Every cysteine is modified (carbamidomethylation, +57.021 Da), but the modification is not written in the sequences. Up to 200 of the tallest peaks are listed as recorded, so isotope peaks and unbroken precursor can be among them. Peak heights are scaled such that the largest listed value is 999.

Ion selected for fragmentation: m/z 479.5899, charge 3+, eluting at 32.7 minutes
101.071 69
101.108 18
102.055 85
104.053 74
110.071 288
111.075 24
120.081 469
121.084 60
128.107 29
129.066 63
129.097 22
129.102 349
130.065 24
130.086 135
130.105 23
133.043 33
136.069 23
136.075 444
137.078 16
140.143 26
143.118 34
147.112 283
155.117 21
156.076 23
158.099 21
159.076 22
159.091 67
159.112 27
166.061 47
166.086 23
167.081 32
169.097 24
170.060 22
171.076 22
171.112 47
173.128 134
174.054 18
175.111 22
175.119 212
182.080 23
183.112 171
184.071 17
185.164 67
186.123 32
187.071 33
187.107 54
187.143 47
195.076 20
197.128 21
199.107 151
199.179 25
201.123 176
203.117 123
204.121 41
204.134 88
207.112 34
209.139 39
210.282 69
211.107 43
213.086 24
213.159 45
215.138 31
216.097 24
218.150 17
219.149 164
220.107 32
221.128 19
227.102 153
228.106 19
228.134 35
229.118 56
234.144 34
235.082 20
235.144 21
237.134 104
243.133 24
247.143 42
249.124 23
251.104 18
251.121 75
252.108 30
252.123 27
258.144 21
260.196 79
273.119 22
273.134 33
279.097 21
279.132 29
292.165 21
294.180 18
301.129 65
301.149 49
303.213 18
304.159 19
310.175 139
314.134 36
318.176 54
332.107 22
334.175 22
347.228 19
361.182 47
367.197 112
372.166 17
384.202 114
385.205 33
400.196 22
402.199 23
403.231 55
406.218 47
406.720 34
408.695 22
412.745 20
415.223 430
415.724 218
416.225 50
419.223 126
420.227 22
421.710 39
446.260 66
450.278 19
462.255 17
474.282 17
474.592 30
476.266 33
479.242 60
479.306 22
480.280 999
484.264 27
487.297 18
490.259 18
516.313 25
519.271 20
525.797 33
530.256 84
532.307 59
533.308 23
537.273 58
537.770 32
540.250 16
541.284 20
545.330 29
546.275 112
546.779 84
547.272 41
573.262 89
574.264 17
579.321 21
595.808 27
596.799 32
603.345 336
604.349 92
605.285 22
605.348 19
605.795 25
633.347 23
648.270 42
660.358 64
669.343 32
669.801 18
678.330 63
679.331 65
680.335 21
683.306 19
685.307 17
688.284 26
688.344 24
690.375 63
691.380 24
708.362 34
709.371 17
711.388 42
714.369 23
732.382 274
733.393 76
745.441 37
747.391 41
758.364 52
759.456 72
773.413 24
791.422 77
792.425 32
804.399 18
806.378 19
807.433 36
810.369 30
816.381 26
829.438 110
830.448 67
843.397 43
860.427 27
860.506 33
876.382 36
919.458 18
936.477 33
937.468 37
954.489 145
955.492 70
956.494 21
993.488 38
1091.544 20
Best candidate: VFVHYTGTLTNGK (99%)
Monoisotopic mass: 1435.7460 Da; Intensity explained: 31%; Cleavages seen: 12 of 12; Order taken from the database: none
Matched peaks: 147.112 (y1), 204.134 (y2), 318.176 (y3), 419.223 (y4), 532.307 (y5), 690.375 (y7), 791.422 (y8), 954.489 (y9), 1091.544 (y10), 546.275 (y10++), 595.808 (y11++), 669.343 (y12++), 247.143 (b2), 804.399 (b7), 129.102 (y1-H2O), 130.086 (y1-NH3), 186.123 (y2-H2O), 187.107 (y2-NH3), 301.149 (y3-NH3), 402.199 (y4-NH3), 258.144 (y5-NH3++), 773.413 (y8-H2O), 936.477 (y9-H2O), 937.468 (y9-NH3), 537.273 (y10-H2O++), 219.149 (a2), 273.119 (internal TNG), 384.202 (internal FVH), 400.196 (internal VHY), 101.108 (K immonium), 110.071 (H immonium), 120.081 (F immonium), 136.075 (Y immonium), 111.075 (H immonium isotope), 121.084 (F immonium isotope), 130.105 (y1-H2O isotope), 137.078 (Y immonium isotope), 385.205 (internal FVH isotope), 420.227 (y4 isotope), 533.308 (y5 isotope), 546.779 (y10++ isotope), 691.380 (y7 isotope), 792.425 (y8 isotope), 955.492 (y9 isotope), 956.494 (y9 2nd isotope)

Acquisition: Sample source (organism): Actinia fragacea. Conditions of this sample: material: nematocysts; extract: SDT buffer protein extract, trypsin digest. The peptides come from proteins digested with trypsin. Acquired on Q Exactive HF.